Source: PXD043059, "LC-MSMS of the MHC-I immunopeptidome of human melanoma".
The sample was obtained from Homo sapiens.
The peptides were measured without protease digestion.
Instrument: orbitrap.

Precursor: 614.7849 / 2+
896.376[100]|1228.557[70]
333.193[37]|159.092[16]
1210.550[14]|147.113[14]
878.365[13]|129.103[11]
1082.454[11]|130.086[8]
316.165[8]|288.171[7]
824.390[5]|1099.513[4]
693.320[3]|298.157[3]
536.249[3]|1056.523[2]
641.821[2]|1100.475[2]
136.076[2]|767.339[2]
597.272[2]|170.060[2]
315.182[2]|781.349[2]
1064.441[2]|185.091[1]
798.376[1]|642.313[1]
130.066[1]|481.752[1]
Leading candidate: ESYRGTSDWK, 99%
Mods: none
Chemical formula: C53H77N15O19
Calculated mass: 1227.5520 Da
Mass error: +2.6 ppm
Cleavages seen: 5 of 9
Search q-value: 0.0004
From protein: Mitochondrial import inner membrane translocase subunit Tim22 (TIMM22, Q9Y584)
Organism: Homo sapiens
Neutral mass: 1227.555 Da
Marked peaks: [(896.376, "b8"), (1228.557, "p"), (333.193, "y2"), (159.092, "Imm-W"), (147.113, "y1"), (878.365, "b8-H2O"), (129.103, "y1-H2O"), (1082.454, "b9"), (130.086, "y1-NH3"), (316.165, "y2-NH3"), (1099.513, "y9"), (693.320, "y6"), (536.249, "b4"), (136.076, "Imm-Y"), (315.182, "y2-H2O"), (781.349, "b7"), (1064.441, "b9-H2O")]